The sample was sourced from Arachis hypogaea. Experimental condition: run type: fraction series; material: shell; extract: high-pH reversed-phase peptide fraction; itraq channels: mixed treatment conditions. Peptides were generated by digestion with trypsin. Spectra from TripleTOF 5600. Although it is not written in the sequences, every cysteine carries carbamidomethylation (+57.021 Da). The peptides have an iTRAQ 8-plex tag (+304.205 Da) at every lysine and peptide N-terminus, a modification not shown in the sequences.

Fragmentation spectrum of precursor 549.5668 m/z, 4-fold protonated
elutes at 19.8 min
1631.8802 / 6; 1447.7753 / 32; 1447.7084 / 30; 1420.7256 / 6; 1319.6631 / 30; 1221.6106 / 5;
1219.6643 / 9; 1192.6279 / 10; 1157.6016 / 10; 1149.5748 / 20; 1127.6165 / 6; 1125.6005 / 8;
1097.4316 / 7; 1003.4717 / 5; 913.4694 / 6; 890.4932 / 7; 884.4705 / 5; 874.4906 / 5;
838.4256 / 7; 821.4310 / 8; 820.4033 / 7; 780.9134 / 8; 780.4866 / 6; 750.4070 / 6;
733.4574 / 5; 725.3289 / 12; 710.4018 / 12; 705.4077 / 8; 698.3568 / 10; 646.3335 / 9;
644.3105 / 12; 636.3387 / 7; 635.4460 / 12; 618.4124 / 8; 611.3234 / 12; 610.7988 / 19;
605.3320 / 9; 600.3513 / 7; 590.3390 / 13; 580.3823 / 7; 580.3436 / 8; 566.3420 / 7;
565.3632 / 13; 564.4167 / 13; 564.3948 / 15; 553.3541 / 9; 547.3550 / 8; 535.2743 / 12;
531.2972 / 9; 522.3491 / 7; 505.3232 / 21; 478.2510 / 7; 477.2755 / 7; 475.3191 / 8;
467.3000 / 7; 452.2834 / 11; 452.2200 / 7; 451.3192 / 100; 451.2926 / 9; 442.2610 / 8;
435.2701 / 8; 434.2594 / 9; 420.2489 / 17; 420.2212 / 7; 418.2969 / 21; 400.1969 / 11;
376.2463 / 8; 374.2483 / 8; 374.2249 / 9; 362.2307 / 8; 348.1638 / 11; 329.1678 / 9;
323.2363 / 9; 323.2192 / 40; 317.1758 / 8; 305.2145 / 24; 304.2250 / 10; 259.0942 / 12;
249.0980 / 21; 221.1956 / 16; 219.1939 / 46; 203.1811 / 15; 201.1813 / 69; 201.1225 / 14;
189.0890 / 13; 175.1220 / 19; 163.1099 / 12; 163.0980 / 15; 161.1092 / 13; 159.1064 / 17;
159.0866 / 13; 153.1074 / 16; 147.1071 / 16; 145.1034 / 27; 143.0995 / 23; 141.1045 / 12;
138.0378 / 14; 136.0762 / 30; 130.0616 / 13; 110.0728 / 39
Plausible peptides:
  DDISREEAVQLALK (99%)
Modifications: only the fixed ones
Elemental formula: C81[13C]14H163N25[15N]2O31
Error: -1.7 ppm
Bond coverage: 8 of 13
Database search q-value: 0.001
Protein match: Proteasome alpha-type subunits domain-containing protein (Ahy_B02g061349, A0A445AKS9)
Species: Arachis hypogaea
Matched peaks: 305.2145 [intact tag], 451.3192 [y(1)], 535.2743 [b(2)], 564.3948 [y(2)], 610.7988 [b(8)(2+)], 618.4124 [y(3)-NH3], 635.4460 [y(3)], 780.9134 [b(11)(2+)], 1149.5748 [b(7)], 1319.6631 [b(9)], 1447.7084 [b(10)], 1631.8802 [b(12)]